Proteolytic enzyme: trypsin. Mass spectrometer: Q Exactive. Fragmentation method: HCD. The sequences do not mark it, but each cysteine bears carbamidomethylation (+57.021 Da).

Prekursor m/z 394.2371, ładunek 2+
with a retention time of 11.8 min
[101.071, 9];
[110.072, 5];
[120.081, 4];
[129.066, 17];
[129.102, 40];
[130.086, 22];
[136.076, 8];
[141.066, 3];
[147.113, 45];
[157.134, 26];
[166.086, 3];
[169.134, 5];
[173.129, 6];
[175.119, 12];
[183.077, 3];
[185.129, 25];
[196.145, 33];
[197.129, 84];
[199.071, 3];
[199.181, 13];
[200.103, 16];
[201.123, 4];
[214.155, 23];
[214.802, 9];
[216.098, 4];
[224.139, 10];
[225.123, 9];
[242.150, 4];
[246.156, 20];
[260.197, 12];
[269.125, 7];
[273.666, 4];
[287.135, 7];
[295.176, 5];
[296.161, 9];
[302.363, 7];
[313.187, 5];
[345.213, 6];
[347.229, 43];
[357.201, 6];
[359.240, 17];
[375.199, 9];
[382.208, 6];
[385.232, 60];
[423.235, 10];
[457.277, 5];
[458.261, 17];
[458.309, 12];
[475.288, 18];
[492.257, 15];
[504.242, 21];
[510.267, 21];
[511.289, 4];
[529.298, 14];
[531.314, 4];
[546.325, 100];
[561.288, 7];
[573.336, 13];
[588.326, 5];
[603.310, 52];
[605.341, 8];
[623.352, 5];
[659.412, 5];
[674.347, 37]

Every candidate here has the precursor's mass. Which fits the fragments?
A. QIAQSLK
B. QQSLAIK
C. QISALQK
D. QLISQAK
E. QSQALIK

(A)

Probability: 99%
Labelled peaks:
147.113 y1
260.197 y2
347.229 y3
475.288 y4
546.325 y5
273.666 y5(2+)
659.412 y6
242.150 b2
313.187 b3
129.102 y1-18
130.086 y1-17
457.277 y4-18
458.261 y4-17
529.298 y5-17
224.139 b2-18
225.123 b2-17
295.176 b3-18
296.161 b3-17
423.235 b4-18
510.267 b5-18
623.352 b6-18
101.071 a1
214.155 a2
385.232 parent-18(2+)
157.134 IA-28 internal
173.129 SL-28 internal
185.129 IA internal
200.103 AQ internal
201.123 SL internal
216.098 QS internal
269.125 AQS-18 internal
287.135 AQS internal